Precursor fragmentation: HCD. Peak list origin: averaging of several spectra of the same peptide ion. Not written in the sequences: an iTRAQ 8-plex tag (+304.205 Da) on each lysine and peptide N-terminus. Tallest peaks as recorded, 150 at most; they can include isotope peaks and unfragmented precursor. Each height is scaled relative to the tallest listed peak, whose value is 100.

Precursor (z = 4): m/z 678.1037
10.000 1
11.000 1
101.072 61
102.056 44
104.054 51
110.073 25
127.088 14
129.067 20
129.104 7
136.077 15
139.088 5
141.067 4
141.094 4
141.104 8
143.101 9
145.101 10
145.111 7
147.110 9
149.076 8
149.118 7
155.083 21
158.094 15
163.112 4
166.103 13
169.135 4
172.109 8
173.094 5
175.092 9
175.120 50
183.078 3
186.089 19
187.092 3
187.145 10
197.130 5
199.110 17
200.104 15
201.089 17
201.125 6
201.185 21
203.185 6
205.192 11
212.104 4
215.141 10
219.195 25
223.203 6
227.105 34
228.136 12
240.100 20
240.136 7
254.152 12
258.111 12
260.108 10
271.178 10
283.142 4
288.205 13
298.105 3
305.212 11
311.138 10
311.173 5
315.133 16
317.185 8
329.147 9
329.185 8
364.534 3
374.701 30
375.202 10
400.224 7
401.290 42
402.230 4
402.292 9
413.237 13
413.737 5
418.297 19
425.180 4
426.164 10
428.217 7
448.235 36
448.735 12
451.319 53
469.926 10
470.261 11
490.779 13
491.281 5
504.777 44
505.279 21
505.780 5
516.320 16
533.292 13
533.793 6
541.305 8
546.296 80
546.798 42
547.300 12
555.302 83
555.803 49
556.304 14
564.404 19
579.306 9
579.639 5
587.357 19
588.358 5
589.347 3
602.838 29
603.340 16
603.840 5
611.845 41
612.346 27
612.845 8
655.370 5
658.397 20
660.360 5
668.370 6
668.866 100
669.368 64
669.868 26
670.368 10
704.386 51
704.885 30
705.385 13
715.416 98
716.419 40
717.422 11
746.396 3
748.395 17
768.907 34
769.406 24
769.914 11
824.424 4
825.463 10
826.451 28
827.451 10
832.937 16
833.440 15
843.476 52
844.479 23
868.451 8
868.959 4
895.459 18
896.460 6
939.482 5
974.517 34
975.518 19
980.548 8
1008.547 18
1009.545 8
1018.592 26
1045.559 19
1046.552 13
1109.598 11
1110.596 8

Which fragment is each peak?
y1	175.120
y2	288.205
y3	401.290
y4	516.320
y5	587.357
y6	658.397
y7	715.416
y8	843.476
y9	974.517
y10	1045.559
b3++	317.185
b4	748.395
b4++	374.701
b5	895.459
b5++	448.235
b6	1008.547
b6++	504.777
b7	1109.598
b7++	555.302
b8++	611.845
b9++	668.866
b10++	704.386
b11++	768.907
b12++	832.937
b13++	868.451
y1-NH3	158.094
y2-NH3	271.178
y8-H2O	825.463
y8-NH3	826.451
y8-H2O++	413.237
b7-H2O++	546.296
b8-H2O++	602.838
b12-NH3++	824.424
a6	980.548
GA internal	129.067
QA-CO internal	172.109
AE-CO internal	173.094
AE-H2O internal	183.078
NA internal	186.089
IT-CO internal	187.145
IT-H2O internal	197.130
QA internal	200.104
AE internal	201.089
IT internal	215.141
LN internal	228.136
EQ-H2O internal	240.100
EQ internal	258.111
MQ internal	260.108
AEQ-H2O internal	311.138
TLN-H2O internal	311.173
NAE internal	315.133
AEQ internal	329.147
TLN internal	329.185
TLNA internal	400.224
LNAE internal	428.217
imm. Q	101.072
imm. E	102.056
imm. M	104.054
cleaved tag	305.212
NA internal isotope	187.092
b4++ isotope	375.202
y3 isotope	402.292
y8-H2O++ isotope	413.737
b5++ isotope	448.735
b6++ isotope	505.279
b6++ 2nd isotope	505.780
b7-H2O++ isotope	546.798
b7-H2O++ 2nd isotope	547.300
b7++ isotope	555.803
b7++ 2nd isotope	556.304
y5 isotope	588.358
b8-H2O++ isotope	603.340
b8-H2O++ 2nd isotope	603.840
b8++ isotope	612.346
b8++ 2nd isotope	612.845
b9++ isotope	669.368
b9++ 2nd isotope	669.868
b9++ 3rd isotope	670.368
b10++ isotope	704.885
b10++ 2nd isotope	705.385
y7 isotope	716.419
y7 2nd isotope	717.422
b11++ isotope	769.406
b11++ 2nd isotope	769.914
y8-NH3 isotope	827.451
b12++ isotope	833.440
y8 isotope	844.479
b13++ isotope	868.959
b5 isotope	896.460
y9 isotope	975.518
b6 isotope	1009.545
y10 isotope	1046.552
b7 isotope	1110.596

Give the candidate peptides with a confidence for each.
#1 RGDDFITLNAEQAMQGAADILR (confidence 0.99)

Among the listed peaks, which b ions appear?
b3, b4, b5, b6, b7, b8, b9, b10, b11, b12 and b13.

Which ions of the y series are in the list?
y1, y2, y3, y4, y5, y6, y7, y8, y9 and y10.